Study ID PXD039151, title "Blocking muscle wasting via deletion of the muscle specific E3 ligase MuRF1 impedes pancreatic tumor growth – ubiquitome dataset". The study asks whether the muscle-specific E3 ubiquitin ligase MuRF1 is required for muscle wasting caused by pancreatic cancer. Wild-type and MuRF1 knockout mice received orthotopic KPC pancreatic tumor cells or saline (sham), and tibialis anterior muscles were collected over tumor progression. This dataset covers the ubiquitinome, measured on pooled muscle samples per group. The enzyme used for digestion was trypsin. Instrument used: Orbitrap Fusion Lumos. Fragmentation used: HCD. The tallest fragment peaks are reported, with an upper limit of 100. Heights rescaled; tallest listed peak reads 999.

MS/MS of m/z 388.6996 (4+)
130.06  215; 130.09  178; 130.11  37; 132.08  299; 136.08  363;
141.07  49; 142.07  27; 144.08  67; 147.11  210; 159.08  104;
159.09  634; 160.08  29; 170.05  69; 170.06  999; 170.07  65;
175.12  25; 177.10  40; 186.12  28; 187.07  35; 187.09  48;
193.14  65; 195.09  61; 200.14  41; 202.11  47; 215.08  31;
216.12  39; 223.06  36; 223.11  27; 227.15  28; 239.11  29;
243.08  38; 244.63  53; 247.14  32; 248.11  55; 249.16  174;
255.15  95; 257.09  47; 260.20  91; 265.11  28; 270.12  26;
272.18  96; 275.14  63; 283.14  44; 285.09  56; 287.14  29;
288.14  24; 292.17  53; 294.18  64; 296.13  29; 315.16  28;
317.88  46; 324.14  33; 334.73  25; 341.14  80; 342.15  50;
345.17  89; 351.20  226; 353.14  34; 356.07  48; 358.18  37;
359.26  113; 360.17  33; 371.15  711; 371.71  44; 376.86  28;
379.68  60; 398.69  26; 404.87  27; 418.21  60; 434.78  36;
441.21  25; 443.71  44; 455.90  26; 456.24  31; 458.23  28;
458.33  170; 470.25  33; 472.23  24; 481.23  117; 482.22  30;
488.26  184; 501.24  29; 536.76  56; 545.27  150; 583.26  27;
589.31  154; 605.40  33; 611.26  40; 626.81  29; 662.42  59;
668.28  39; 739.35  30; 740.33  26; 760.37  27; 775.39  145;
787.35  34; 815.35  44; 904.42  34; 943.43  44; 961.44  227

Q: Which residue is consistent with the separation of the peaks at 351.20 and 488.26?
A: The separation is 137.06, consistent with histidine (H) at residue mass 137.06.

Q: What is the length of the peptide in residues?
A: The peptide has 12 residues.

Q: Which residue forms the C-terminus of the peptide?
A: That is lysine (K).

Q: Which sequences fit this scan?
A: {"WLYKGEWTHGFK": "99%"}

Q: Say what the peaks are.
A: y1-17 = 130.09 | imm. Y = 136.08 | y1 = 147.11 | imm. W = 159.09 | y4(2+) = 244.63 | a2 = 272.18 | y2 = 294.18 | internal THG = 296.13 | internal KGE = 315.16 | internal HGF = 342.15 | y3 = 351.20 | y6-17(2+) = 379.68 | y10(3+) = 418.21 | y7-18(2+) = 443.71 | y11(3+) = 455.90 | y11(3+) M+1 = 456.24 | y4-18 = 470.25 | y8-18(2+) = 472.23 | y8(2+) = 481.23 | y4 = 488.26 | internal KGEW = 501.24 | y9-17(2+) = 536.76 | y9(2+) = 545.27 | y5 = 589.31 | y10(2+) = 626.81 | b6-17 = 760.37 | y6 = 775.39 | y7 = 904.42 | y8-18 = 943.43 | y8 = 961.44

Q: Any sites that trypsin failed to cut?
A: Uncut after K4; total 1.

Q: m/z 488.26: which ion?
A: The ion observed at m/z 488.26 is y4. It represents the last 4 residues (HGFK), charge 1+.

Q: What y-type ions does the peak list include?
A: y1, y2, y3, y4, y5, y6, y7, y8, y9, y10 and y11.

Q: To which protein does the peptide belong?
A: Junctophilin-2 (Jph2, Q9ET78), residues 80 to 91.